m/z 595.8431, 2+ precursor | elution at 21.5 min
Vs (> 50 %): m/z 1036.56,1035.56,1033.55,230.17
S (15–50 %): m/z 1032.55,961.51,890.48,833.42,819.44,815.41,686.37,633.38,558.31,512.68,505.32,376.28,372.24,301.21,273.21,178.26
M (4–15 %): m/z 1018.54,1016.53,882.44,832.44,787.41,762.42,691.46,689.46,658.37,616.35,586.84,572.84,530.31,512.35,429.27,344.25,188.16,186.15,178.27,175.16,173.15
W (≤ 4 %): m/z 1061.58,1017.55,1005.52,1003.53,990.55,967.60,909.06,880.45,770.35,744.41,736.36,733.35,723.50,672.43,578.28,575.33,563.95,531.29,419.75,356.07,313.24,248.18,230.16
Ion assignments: 230.17 intact tag | 273.21 a1 | 301.21 b1 | 344.25 a2 | 372.24 b2 | 376.28 y1 | 429.27 b3 | 505.32 y2 | 530.31 a4 | 558.31 b4 | 586.84 prec-H2O++ | 616.35 y3-NH3 | 633.38 y3 | 658.37 a5 | 686.37 b5 | 744.41 y4-H2O | 762.42 y4 | 787.41 a6 | 815.41 b6 | 819.44 y5 | 890.48 y6
Peptide call: (tmt)-AAGEQEK(tmt) - confident, 99%
PTMs: a TMT 6/10/11-plex tag on the N-terminus and a TMT 6/10/11-plex tag on K7 | Molecular formula: C45[13C]8H89N11[15N]2O17 | Theoretical neutral mass: 1189.6708 Da | Matched intensity: 48% | Bonds covered: 6 of 6 | Neutral mass: 1189.672 Da | Stretches of unproven order: none

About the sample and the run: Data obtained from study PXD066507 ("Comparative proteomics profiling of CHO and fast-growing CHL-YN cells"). Sampled organism(s): Cricetulus griseus. Digestion of the proteins employed trypsin. The instrument in this experiment was Orbitrap Fusion Lumos; ions were fragmented by HCD.